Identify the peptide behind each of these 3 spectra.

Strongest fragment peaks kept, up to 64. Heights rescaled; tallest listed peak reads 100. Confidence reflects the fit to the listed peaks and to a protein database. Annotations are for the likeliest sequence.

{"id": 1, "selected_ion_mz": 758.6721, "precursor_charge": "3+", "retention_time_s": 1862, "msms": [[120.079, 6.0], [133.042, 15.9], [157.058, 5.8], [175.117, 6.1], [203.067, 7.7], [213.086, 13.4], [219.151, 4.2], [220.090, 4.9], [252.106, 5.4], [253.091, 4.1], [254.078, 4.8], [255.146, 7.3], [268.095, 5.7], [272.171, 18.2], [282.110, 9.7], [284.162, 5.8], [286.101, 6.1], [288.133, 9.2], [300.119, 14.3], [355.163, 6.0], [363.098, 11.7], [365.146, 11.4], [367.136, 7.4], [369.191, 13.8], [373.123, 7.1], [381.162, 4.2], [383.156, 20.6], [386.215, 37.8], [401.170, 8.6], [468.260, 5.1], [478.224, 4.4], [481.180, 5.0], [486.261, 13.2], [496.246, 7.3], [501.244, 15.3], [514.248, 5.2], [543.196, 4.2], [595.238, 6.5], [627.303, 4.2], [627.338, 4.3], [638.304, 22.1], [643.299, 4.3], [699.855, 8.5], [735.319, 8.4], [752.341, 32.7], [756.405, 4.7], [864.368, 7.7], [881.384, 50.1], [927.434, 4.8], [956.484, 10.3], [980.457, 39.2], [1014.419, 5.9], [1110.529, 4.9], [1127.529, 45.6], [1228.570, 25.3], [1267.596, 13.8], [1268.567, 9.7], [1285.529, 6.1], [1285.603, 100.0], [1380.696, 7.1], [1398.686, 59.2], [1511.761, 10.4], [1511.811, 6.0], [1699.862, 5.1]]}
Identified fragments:
mz,ion
175.117,y1
272.171,y2
386.215,y3
501.244,y4
638.304,y5
752.341,y6
881.384,y7
980.457,y8
1127.529,y9
1228.570,y10
1285.603,y11
643.299,y11²⁺
1398.686,y12
699.855,y12²⁺
1511.761,y13
756.405,y13²⁺
1699.862,y15
956.484,y17²⁺
203.067,b2
363.098,b3
255.146,y2-NH3
369.191,y3-NH3
735.319,y6-NH3
864.368,y7-NH3
1267.596,y11-H2O
1268.567,y11-NH3
1380.696,y12-H2O
213.086,PD internal
252.106,NH internal
253.091,HD internal
282.110,PDS-H2O internal
300.119,PDS internal
367.136,NHD internal
373.123,DC(+57.02)P internal
401.170,PDST internal
481.180,NHDN internal
514.248,PDSTL internal
627.338,PDSTLL internal
120.079,Imm-F
133.042,Imm-C(cam)
Peptide: SDC(+57.02)PDSTLLGTFVENHDNPR
Confidence: very strong, 99%

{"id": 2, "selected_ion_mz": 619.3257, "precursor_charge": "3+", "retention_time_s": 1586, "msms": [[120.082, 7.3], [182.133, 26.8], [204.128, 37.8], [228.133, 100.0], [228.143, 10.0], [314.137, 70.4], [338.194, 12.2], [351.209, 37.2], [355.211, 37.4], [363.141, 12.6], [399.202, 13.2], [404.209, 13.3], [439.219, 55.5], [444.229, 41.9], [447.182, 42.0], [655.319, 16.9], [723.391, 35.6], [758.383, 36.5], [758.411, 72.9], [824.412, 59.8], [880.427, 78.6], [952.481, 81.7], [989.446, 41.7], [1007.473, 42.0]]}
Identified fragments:
mz,ion
204.128,y2
351.209,y3
355.211,y7²⁺
824.412,y8
952.481,y9
758.383,y14²⁺
228.133,b3
404.209,y8-NH3²⁺
314.137,PES internal
120.082,Imm-F
Peptide: AGVIPESLHQDTVGTFGK
Confidence: strong, 90%

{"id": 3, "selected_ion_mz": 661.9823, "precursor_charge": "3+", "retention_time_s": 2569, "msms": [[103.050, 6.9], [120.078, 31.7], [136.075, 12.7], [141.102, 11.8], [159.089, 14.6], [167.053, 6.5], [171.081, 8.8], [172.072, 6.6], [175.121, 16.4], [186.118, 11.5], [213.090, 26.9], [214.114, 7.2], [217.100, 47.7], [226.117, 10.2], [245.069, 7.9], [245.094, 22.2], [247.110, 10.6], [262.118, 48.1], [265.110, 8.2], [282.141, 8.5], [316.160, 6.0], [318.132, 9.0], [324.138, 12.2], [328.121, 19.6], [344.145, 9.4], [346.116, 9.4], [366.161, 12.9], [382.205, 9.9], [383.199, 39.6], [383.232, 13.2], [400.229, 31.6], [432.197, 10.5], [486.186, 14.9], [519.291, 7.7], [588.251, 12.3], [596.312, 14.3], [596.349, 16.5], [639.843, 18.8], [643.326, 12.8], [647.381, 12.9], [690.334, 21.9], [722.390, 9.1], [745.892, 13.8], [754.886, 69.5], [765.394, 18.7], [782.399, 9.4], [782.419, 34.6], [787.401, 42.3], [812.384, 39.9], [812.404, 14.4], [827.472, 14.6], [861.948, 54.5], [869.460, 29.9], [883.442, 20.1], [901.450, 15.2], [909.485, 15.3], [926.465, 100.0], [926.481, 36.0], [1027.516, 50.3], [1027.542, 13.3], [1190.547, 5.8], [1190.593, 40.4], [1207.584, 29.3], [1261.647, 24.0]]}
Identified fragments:
mz,ion
175.121,y1
400.229,y3
1207.584,y10
639.843,y11²⁺
690.334,y12²⁺
754.886,y13²⁺
812.384,y14²⁺
262.118,b2
383.199,y3-NH3
596.312,y5-NH3
782.399,y6-NH3
869.460,y7-NH3
926.465,y8-NH3
1027.516,y9-NH3
1190.593,y10-NH3
1261.647,y11-NH3
245.094,b2-NH3
588.251,b5-NH3
226.117,PQ internal
344.145,VDE internal
120.078,Imm-F
136.075,Imm-Y
Peptide: FNVDETAYTGSWGRPQR
Confidence: very strong, 98%

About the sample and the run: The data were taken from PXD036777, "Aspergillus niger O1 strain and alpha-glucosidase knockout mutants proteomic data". This sample is of Aspergillus niger CBS 513.88 origin. Shake-flask fermentation supernatants (2, 4, 6 days) centrifuged, 0.22 µm filtered; proteins separated by SDS-PAGE and in-gel trypsin digested; Eksigent nanoLC with TripleTOF 5600, information-dependent acquisition, label-free. Conditions of this sample: strain: O1; material: culture supernatant (secretome); medium: fermentation medium (glucose, soybean flour, corn steep liquor); extract: in-gel tryptic digest. The proteins had been digested by trypsin. Spectrometer: TripleTOF 5600.